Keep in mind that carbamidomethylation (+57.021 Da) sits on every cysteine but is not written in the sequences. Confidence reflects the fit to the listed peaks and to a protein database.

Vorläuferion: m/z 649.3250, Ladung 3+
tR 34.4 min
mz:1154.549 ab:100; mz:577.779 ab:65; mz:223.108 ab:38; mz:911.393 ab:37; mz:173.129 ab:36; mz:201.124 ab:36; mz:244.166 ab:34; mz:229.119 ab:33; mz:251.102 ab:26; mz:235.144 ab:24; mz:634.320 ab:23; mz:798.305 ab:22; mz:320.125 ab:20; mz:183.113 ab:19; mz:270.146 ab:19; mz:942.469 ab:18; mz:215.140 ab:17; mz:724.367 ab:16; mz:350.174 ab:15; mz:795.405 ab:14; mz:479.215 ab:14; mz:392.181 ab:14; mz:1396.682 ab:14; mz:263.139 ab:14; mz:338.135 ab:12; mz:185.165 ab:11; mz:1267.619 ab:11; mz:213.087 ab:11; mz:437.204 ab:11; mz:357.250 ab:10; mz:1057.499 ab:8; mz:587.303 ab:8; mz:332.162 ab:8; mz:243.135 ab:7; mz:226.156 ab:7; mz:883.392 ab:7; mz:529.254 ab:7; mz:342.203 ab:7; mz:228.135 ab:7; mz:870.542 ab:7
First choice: ISSYVELPDFAHDDLPK (0.99)
Monoisotopic mass: 1944.9469 Da | Precursor mass error: +3.2 ppm | Neutral mass: 1944.953 Da | Order taken from the database: I1-S2, S3-V5, P16-K17
What each peak is:
mz:1154.549 ab:100 (y10); mz:577.779 ab:65 (y10(2+)); mz:223.108 ab:38 (SY-CO internal); mz:911.393 ab:37 (?); mz:173.129 ab:36 (a2); mz:201.124 ab:36 (b2); mz:244.166 ab:34 (y2); mz:229.119 ab:33 (VE internal); mz:251.102 ab:26 (SY internal); mz:235.144 ab:24 (YV-CO internal); mz:634.320 ab:23 (y11(2+)); mz:798.305 ab:22 (?); mz:320.125 ab:20 (SSY-H2O internal); mz:183.113 ab:19 (b2-H2O); mz:270.146 ab:19 (b3-H2O); mz:942.469 ab:18 (y8); mz:215.140 ab:17 (EL-CO internal); mz:724.367 ab:16 (y6); mz:350.174 ab:15 (SYV internal); mz:795.405 ab:14 (y7); mz:479.215 ab:14 (SYVE internal); mz:392.181 ab:14 (YVE internal); mz:1396.682 ab:14 (y12); mz:263.139 ab:14 (YV internal); mz:338.135 ab:12 (SSY internal); mz:185.165 ab:11 (?); mz:1267.619 ab:11 (y11); mz:213.087 ab:11 (PD internal); mz:437.204 ab:11 (SSYV internal); mz:357.250 ab:10 (y3); mz:1057.499 ab:8 (y9); mz:587.303 ab:8 (y5); mz:332.162 ab:8 (SYV-H2O internal); mz:243.135 ab:7 (EL internal); mz:226.156 ab:7 (y2-H2O); mz:883.392 ab:7 (?); mz:529.254 ab:7 (y9(2+)); mz:342.203 ab:7 (VEL internal); mz:228.135 ab:7 (?); mz:870.542 ab:7 (?)

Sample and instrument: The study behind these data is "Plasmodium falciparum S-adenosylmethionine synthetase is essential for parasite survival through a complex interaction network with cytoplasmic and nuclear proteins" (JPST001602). Sample details: organism: Plasmodium falciparum; strain: NF54; extract: streptavidin pull-down of biotinylated proteins; method: nanoLC-MS/MS Orbitrap Exploris 480 DDA positive mode. The peptides result from digestion with trypsin. Fragmented using HCD.